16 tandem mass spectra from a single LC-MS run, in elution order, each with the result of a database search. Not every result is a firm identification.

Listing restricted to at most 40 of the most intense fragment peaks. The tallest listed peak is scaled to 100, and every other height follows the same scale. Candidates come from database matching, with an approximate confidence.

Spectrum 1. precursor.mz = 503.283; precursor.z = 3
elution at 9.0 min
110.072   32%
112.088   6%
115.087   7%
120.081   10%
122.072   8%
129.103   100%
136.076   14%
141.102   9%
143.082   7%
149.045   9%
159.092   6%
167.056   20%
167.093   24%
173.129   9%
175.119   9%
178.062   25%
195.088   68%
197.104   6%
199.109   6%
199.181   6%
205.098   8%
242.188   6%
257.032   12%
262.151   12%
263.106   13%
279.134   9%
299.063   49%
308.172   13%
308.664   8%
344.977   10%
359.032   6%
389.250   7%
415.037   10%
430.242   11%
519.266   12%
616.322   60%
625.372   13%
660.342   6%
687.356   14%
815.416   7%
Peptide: GHLKKQQAPASRW via the M+1 peak
Confidence in the match: 0.99
Modifications: none
Share of listed intensity explained: 39%
Bond coverage: 7 of 12
Order taken from the database: G1-H2, K4-Q6, A10-R12
Assigned peaks:
205.098  y1+
519.266  y4+
616.322  y5+
308.664  y5++
687.356  y6+
815.416  y7+
195.088  b2+
308.172  b3+
167.093  a2+
110.072  H immonium
112.088  R-NH3 immonium
159.092  W immonium

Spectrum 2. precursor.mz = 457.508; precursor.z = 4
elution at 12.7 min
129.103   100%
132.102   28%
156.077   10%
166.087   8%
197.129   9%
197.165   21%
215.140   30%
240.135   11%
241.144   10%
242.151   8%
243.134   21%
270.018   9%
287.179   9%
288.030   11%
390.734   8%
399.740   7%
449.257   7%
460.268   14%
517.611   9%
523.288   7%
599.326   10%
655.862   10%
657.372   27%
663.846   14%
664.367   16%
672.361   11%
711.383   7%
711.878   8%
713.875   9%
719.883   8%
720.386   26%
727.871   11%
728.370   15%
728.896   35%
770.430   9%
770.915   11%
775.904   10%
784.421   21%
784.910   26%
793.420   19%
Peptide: KLEEAARVKQEREQL
Confidence in the match: 0.90
Modifications: none
Share of listed intensity explained: 40%
Bond coverage: 6 of 14
Order taken from the database: K1-L2, A5-V8, K9-E13
Assigned peaks:
132.102  y1+
664.367  y11++
728.896  y12++
793.420  y13++
449.257  b8++
784.421  b13++
523.288  b13+++
242.151  y2-H2O+
243.134  y2-NH3+
655.862  y11-NH3++
719.883  y12-H2O++
720.386  y12-NH3++
784.910  y13-NH3++
711.383  b12-NH3++
775.904  b13-NH3++
711.878  b12-NH3++ 13C

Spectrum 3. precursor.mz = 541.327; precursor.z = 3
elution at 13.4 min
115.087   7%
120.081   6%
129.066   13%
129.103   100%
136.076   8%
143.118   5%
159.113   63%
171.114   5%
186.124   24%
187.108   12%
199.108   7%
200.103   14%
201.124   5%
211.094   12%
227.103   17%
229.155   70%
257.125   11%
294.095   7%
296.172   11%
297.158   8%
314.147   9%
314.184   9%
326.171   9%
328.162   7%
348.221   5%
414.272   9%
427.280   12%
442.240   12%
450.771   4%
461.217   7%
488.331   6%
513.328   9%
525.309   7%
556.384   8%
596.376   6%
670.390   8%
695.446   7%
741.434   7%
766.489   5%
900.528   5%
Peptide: SVKKLPEVAGAQGKPL
Confidence in the match: 0.90
Modifications: none
Share of listed intensity explained: 44%
Bond coverage: 6 of 15
Order taken from the database: S1-V2, K3-L5, P6-V8, G10-Q12, G13-K14, P15-L16
Assigned peaks:
229.155  y2+
414.272  y4+
670.390  y7+
741.434  y8+
187.108  b2+
556.384  b5+
525.309  y5-NH3+
159.113  a2+
200.103  internal AGA
257.125  internal GAQ
314.147  internal GAQG
314.184  internal QGK
326.171  internal PEV
328.162  internal AGAQ

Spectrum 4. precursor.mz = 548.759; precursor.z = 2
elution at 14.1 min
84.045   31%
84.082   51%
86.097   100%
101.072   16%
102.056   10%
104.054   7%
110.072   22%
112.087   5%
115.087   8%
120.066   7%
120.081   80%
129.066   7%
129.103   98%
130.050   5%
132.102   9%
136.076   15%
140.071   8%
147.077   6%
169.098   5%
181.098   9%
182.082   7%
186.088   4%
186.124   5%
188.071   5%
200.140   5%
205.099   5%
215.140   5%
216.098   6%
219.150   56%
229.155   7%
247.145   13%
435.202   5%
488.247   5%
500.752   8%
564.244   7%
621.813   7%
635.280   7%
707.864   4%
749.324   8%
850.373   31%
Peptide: FVTNAERME
Confidence in the match: 0.98
Modifications: none
Share of listed intensity explained: 38%
Bond coverage: 5 of 8
Order taken from the database: F1-V2, R7-E9
Assigned peaks:
435.202  y3+
564.244  y4+
635.280  y5+
749.324  y6+
850.373  y7+
247.145  b2+
130.050  y1-H2O+
219.150  a2+
84.045  E-H2O immonium
102.056  E immonium
104.054  M immonium
112.087  R-NH3 immonium
120.081  F immonium

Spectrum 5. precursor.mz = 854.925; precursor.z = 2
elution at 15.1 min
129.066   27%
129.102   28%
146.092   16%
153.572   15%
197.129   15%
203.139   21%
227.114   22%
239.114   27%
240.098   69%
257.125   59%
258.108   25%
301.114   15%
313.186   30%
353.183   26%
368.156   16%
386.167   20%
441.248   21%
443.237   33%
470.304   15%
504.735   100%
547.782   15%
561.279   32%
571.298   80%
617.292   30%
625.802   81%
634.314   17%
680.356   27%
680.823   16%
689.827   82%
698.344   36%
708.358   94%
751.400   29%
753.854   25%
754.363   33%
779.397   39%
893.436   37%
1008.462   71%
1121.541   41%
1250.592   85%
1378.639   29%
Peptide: SRAQQHANDLEQQLA
Confidence in the match: 0.99
Modifications: none
Share of listed intensity explained: 82%
Bond coverage: 10 of 14
Order taken from the database: S1-Q4, L14-A15
Assigned peaks:
203.139  y2+
443.237  b4+
571.298  b5+
708.358  b6+
779.397  b7+
893.436  b8+
1008.462  b9+
504.735  b9++
1121.541  b10+
561.279  b10++
1250.592  b11+
625.802  b11++
1378.639  b12+
689.827  b12++
753.854  b13++
313.186  y3-H2O+
441.248  y4-H2O+
227.114  b2-NH3+
617.292  b11-NH3++
680.823  b12-H2O++
680.356  a6+
751.400  a7+
240.098  internal EQ-H2O
257.125  internal QQ
258.108  internal EQ
301.114  internal AND
368.156  internal EQQ-H2O
386.167  internal EQQ

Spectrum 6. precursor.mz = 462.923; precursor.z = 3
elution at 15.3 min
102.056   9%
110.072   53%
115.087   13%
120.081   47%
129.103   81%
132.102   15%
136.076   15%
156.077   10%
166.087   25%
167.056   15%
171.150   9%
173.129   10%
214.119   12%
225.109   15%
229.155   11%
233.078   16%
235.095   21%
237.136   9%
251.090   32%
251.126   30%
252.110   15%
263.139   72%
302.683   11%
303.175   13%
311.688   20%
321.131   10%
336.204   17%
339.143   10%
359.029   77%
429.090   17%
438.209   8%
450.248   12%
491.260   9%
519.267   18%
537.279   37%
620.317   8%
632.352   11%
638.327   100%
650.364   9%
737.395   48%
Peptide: VVHNSIVGTRGTF
Confidence in the match: 0.99
Modifications: none
Share of listed intensity explained: 46%
Bond coverage: 6 of 12
Order taken from the database: V1-H3, G8-T12
Assigned peaks:
166.087  y1+
638.327  y6+
737.395  y7+
336.204  b3+
450.248  b4+
537.279  b5+
650.364  b6+
620.317  y6-H2O+
519.267  b5-H2O+
632.352  b6-H2O+
171.150  a2+
237.136  internal VH
252.110  internal HN
321.131  internal HNS-H2O
339.143  internal HNS
438.209  internal VHNS
110.072  H immonium
120.081  F immonium

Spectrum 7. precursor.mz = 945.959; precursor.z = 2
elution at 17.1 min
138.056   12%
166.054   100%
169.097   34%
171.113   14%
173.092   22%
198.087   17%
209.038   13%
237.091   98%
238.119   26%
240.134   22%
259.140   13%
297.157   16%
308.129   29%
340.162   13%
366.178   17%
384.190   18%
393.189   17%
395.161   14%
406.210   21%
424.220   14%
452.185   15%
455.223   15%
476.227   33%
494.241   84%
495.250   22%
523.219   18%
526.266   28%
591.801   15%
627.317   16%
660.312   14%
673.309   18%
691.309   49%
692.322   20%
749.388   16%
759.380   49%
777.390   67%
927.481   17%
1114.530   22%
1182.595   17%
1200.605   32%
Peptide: TPSHAPSVPAPSAPAAGSAAM[+15.9949]
Confidence in the match: 0.90
Modifications: oxidation on M21
Share of listed intensity explained: 80%
Bond coverage: 9 of 20
Order taken from the database: T1-A5, P6-V8, P9-A13, P14-A15
Assigned peaks:
166.054  y1+
237.091  y2+
308.129  y3+
395.161  y4+
452.185  y5+
523.219  y6+
691.309  y8+
1114.530  y13+
494.241  b5+
777.390  b8+
1200.605  b13+
173.092  y2-CH4SO+
627.317  y8-CH4SO+
673.309  y8-H2O+
476.227  b5-H2O+
660.312  b7-H2O+
759.380  b8-H2O+
927.481  b10-H2O+
1182.595  b13-H2O+
591.801  b13-H2O++
171.113  a2+
169.097  internal AP
240.134  internal APA
297.157  internal PAAG
384.190  internal PAAGS
393.189  internal PSHA
424.220  internal PAPSA
455.223  internal PAAGSA

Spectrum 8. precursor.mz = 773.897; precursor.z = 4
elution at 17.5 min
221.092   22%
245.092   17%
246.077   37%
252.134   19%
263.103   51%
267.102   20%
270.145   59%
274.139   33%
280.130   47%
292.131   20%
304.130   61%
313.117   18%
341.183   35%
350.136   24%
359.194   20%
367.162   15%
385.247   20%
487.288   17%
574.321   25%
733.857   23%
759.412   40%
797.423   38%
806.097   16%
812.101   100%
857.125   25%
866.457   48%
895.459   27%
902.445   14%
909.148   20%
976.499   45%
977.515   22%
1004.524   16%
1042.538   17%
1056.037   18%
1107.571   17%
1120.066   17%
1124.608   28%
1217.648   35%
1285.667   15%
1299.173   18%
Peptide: VSTAKSVKGHETRPDGRAIAVDTGYQSNF via the M+1 peak
Confidence in the match: 0.90
Modifications: none
Share of listed intensity explained: 57%
Bond coverage: 10 of 28
Order taken from the database: V1-A4, V7-E11, T12-D15, G16-D22, T23-G24, N28-F29
Assigned peaks:
280.130  y2+
367.162  y3+
359.194  b4+
487.288  b5+
574.321  b6+
1124.608  b11+
797.423  b15++
759.412  b22+++
1217.648  b24++
812.101  b24+++
1299.173  b25++
866.457  b25+++
909.148  b26+++
263.103  y2-NH3+
350.136  y3-NH3+
270.145  b3-H2O+
341.183  b4-H2O+
221.092  internal GY
292.131  internal YQ

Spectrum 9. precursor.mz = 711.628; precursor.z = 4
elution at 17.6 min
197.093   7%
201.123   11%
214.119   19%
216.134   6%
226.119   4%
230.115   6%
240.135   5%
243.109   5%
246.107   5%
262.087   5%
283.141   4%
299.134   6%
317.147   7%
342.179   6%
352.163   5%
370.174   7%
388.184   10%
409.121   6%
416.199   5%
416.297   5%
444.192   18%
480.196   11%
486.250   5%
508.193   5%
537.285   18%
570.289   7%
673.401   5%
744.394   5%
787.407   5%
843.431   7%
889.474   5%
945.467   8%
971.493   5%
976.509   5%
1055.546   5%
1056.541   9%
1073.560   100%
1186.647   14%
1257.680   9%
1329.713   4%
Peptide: VNQSKGTQQVTVSSAAALPSSEQERIK
Confidence in the match: 0.90
Modifications: none
Share of listed intensity explained: 70%
Bond coverage: 12 of 26
Order taken from the database: V1-N2, S4-Q8, V10-V12, S13-A16, S21-E22, Q23-E24, R25-K27
Assigned peaks:
416.297  y3+
673.401  y5+
889.474  y7+
976.509  y8+
1073.560  y9+
537.285  y9++
1186.647  y10+
1257.680  y11+
787.407  y15++
214.119  b2+
342.179  b3+
843.431  b8+
971.493  b9+
486.250  b9++
1055.546  y9-H2O+
1056.541  y9-NH3+
197.093  b2-NH3+
201.123  internal VT
216.134  internal SK
230.115  internal TQ
243.109  internal NQ
246.107  internal SSA
317.147  internal SSAA

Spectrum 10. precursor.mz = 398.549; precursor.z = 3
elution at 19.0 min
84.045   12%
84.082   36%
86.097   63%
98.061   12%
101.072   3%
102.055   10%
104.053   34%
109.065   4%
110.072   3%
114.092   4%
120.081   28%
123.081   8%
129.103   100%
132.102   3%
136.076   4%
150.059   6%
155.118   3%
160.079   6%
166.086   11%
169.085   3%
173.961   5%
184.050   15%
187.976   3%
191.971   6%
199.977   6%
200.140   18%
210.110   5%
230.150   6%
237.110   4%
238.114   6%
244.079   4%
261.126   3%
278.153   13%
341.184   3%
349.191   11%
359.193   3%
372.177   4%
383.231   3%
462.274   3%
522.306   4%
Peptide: MTKEELIAKM
Confidence in the match: 0.85
Alternatives: other - 0.15
Modifications: none
Share of listed intensity explained: 43%
Bond coverage: 4 of 9
Order taken from the database: M1-L6
Assigned peaks:
150.059  y1+
278.153  y2+
349.191  y3+
462.274  y4+
261.126  y2-NH3+
237.110  b4-NH3++
341.184  internal TKE-H2O
359.193  internal TKE
372.177  internal EEL
84.045  E-H2O immonium
84.082  K-NH3 immonium
86.097  L/I immonium
102.055  E immonium
104.053  M immonium

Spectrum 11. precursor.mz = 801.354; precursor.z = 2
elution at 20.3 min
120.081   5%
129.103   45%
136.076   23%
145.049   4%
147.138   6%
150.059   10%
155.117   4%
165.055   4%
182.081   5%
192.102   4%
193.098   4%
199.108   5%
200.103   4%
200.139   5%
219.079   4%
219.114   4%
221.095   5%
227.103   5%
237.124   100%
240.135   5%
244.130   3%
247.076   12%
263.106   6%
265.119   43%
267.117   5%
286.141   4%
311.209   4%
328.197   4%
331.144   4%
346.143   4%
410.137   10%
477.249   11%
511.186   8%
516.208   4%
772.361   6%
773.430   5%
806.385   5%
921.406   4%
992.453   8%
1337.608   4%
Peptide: TYMDVADNSGAKQAM
Confidence in the match: 0.99
Modifications: none
Share of listed intensity explained: 66%
Bond coverage: 8 of 14
Order taken from the database: T1-Y2, M3-D4, N8-A11, K12-Q13
Assigned peaks:
150.059  y1+
221.095  y2+
477.249  y4+
806.385  y8+
921.406  y9+
992.453  y10+
265.119  b2+
511.186  b4+
331.144  y3-H2O+
237.124  a2+
200.103  internal QA
200.139  internal AK
219.079  internal MD-CO
247.076  internal MD
286.141  internal DVA
328.197  internal AKQ
346.143  internal MDV
410.137  internal YMD
136.076  Y immonium

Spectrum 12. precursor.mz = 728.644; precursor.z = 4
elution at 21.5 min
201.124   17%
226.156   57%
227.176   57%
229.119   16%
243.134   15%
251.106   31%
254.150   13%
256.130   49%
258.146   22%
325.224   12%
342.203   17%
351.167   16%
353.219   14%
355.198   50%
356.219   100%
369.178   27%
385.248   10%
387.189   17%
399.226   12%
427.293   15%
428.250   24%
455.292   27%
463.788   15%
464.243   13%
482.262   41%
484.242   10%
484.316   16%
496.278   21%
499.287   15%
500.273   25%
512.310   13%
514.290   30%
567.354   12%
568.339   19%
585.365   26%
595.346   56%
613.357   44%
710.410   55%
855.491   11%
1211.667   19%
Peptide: GLKEAKDLVEGAPKPVKTGVAKEEADTM
Confidence in the match: 0.60
Alternatives: other - 0.40
Assigned peaks:
251.106  y2+
428.250  b4+
499.287  b5+
855.491  b8+
1211.667  b12+
482.262  b5-NH3+

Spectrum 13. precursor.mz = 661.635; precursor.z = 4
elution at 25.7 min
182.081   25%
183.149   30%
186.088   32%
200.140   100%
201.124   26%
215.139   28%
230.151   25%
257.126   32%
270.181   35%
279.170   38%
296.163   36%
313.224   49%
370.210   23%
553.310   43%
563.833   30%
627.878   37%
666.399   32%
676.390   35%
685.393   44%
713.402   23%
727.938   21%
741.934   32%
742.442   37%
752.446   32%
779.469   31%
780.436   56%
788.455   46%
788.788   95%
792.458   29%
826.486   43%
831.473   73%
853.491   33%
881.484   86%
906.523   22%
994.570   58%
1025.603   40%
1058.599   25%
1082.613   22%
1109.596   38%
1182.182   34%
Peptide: AKIPRETTKTKDITGGLPRVAELF via the M+2 peak
Confidence in the match: 0.90
Modifications: none
Share of listed intensity explained: 50%
Bond coverage: 10 of 23
Order taken from the database: A1-K2, P4-K9, G15-L17, P18-E22, L23-F24
Assigned peaks:
279.170  y2+
831.473  y7+
1058.599  y10+
200.140  b2+
313.224  b3+
1025.603  b9+
563.833  b10++
627.878  b11++
685.393  b12++
741.934  b13++
792.458  b14++
1182.182  b22++
788.455  b22+++
676.390  b12-H2O++
553.310  internal PRVAE
742.442  b13++ 13C
788.788  b22+++ 13C

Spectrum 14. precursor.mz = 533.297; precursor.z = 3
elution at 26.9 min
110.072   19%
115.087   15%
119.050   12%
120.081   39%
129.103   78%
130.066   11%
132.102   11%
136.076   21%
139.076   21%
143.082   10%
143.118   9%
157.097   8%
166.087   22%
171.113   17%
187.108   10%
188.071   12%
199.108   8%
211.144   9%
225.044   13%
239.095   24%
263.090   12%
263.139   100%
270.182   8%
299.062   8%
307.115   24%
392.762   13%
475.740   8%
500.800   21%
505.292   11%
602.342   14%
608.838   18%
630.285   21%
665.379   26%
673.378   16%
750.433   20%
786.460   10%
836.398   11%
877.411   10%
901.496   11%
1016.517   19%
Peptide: AAIPTKDDLAQRLW
Confidence in the match: 0.90
Modifications: none
Share of listed intensity explained: 13%
Bond coverage: 6 of 13
Order taken from the database: I3-K6, Q11-W14
Assigned peaks:
602.342  y4+
673.378  y5+
786.460  y6+
901.496  y7+
1016.517  y8+
143.082  b2+
115.087  a2+

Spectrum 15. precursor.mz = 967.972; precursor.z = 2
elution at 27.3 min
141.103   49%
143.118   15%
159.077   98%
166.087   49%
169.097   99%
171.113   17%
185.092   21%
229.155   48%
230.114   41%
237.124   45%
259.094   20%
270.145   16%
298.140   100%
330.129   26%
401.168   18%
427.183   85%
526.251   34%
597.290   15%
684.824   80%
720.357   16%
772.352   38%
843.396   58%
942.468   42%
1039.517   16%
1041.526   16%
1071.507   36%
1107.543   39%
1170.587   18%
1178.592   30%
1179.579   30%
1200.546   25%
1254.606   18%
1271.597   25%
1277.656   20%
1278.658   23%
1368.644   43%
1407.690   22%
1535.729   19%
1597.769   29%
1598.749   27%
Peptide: TGAPAEEVAGRGTGIDDVAF via the M+2 peak
Confidence in the match: 0.99
Modifications: none
Share of listed intensity explained: 48%
Bond coverage: 10 of 19
Order taken from the database: T1-G2, P4-A5, G10-R11, G12-G14, I15-V18
Assigned peaks:
166.087  y1+
237.124  y2+
1107.543  y11+
1178.592  y12+
1277.656  y13+
1535.729  y15+
159.077  b2+
230.114  b3+
1039.517  b11+
1254.606  b14+
1179.579  b13-H2O+
298.140  internal PAE
330.129  internal AEE
401.168  internal GIDD
427.183  internal PAEE
526.251  internal PAEEV
597.290  internal PAEEVA
1278.658  y13+ 13C

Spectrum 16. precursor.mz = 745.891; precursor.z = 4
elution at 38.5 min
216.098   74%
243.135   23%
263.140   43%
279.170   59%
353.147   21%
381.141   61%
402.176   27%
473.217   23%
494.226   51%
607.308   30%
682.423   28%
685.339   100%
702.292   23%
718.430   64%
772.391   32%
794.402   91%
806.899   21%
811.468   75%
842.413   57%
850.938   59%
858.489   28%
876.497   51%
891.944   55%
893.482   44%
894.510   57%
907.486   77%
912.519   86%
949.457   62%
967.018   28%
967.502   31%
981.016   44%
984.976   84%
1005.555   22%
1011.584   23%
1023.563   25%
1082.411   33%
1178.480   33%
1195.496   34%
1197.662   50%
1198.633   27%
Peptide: ALDRLLETVADVAKDMRDEGTRTIQY via the M+1 peak
Confidence in the match: 0.90
Modifications: none
Share of listed intensity explained: 38%
Bond coverage: 9 of 25
Order taken from the database: A1-L6, K14-D15, M16-Y26
Assigned peaks:
685.339  y11++
806.899  y13++
842.413  y14++
891.944  y15++
949.457  y16++
984.976  y17++
682.423  b6+
811.468  b7+
912.519  b8+
1011.584  b9+
1197.662  b11+
894.510  b8-H2O+

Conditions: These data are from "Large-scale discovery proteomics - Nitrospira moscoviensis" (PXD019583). Source organism: Nitrospira moscoviensis. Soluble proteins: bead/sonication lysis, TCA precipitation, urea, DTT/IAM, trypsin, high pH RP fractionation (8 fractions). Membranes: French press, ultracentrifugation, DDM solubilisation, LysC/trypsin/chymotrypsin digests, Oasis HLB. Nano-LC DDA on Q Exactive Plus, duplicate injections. Digestion of the proteins employed chymotrypsin.